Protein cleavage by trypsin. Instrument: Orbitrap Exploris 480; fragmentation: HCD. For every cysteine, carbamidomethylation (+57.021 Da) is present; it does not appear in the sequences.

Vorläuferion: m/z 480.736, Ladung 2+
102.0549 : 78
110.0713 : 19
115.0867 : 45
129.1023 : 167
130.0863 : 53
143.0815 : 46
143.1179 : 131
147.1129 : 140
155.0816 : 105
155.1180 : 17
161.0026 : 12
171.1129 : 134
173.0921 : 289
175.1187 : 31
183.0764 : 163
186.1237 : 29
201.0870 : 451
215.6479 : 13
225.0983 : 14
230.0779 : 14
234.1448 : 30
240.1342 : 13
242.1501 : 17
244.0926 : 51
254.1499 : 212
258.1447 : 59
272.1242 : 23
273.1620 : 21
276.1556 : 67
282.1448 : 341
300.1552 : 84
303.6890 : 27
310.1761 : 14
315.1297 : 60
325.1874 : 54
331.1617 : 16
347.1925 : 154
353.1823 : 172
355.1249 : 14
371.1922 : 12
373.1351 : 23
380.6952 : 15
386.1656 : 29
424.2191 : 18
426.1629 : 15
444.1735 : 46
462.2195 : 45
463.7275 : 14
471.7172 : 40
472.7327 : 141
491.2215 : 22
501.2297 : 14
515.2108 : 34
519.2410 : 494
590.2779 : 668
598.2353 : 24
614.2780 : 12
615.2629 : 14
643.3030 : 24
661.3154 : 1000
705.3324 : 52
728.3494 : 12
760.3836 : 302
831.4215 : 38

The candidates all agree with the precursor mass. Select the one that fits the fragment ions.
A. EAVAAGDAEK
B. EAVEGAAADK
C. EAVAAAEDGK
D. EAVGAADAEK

A = EAVAAGDAEK. Compare the matched b and y ions: 15 for A, 8 for B, 11 for C and 12 for D.

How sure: confident, 99%
Interpreted peaks: 102.05 is a1, 115.09 is int AA-CO, 129.10 is y1-H2O, 130.09 is y1-NH3, 143.08 is int AA, 143.12 is int AV-CO, 147.11 is y1, 171.11 is int AV, 173.09 is a2, 183.08 is b2-H2O, 201.09 is b2, 242.15 is int AVA, 244.09 is int AGD, 258.14 is y2-H2O, 276.16 is y2, 282.14 is b3-H2O, 300.16 is b3, 315.13 is int AAGD, 331.16 is y7++, 347.19 is y3, 353.18 is b4-H2O, 371.19 is b4, 373.14 is int GDAE, 380.70 is y8++, 424.22 is b5-H2O, 462.22 is y4, 501.23 is y5-H2O, 519.24 is y5, 590.28 is y6, 614.28 is b7, 643.30 is y7-H2O, 661.32 is y7, 760.38 is y8, 831.42 is y9